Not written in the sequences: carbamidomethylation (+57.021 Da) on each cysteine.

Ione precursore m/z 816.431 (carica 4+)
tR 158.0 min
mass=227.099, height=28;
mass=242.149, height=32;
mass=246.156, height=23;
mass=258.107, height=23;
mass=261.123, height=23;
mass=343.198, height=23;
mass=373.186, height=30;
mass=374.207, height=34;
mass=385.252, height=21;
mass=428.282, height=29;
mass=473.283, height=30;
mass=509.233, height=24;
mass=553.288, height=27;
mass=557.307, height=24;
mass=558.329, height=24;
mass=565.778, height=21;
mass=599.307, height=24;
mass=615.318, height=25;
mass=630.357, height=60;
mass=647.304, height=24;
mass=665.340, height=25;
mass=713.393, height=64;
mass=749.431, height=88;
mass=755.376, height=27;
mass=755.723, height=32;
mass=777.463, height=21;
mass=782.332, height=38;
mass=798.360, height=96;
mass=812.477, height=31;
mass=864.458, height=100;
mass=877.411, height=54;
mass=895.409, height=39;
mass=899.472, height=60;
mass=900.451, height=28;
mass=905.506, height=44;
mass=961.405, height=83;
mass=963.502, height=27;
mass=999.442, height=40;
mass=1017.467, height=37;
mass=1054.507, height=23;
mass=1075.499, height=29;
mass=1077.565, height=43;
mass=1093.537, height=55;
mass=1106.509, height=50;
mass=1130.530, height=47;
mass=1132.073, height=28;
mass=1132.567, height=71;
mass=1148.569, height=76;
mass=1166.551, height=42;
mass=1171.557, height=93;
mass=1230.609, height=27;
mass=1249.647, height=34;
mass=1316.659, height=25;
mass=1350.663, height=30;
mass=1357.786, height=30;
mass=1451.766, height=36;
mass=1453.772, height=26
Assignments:
y2	246.156
y4	473.283
y6	749.431
y7	864.458
y9	1077.565
y11	1249.647
y13	1451.766
b3	242.149
b10	1017.467
b10-H2O	999.442
int(AGE)	258.107
ID: VAAETLCNTGLVVLAGEITTTANVDYIQVAR, 0.90
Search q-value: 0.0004 | Taxon: Cupriavidus metallidurans | Precursor neutral mass: 3261.695 Da

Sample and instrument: Sample: Cupriavidus metallidurans CH34. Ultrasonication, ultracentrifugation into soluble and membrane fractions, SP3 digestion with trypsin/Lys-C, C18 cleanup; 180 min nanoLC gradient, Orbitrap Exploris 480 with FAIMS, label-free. Sample conditions: medium: Tris-buffered mineral salt medium with sodium gluconate. The digesting enzyme was trypsin. Spectra were acquired by HCD fragmentation; the instrument was Orbitrap Exploris 480.